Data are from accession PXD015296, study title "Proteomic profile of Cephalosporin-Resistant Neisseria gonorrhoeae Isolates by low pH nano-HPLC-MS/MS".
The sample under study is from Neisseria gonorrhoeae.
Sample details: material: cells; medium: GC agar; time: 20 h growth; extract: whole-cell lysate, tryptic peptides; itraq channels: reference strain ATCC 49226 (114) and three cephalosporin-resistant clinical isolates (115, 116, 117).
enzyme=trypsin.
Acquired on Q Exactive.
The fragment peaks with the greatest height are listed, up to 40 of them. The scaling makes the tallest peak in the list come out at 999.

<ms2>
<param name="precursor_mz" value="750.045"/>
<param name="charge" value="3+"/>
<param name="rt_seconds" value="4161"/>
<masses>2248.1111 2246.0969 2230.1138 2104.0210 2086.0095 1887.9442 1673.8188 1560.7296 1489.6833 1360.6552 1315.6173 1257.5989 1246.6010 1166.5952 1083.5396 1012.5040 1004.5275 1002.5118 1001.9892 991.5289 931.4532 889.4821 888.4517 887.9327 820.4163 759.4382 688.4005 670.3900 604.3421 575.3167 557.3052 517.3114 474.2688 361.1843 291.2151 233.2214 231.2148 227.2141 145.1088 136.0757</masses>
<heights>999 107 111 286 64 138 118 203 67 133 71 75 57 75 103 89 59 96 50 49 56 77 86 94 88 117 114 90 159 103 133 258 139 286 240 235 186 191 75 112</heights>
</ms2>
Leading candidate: unidentified
Neutral mass: 2247.113 Da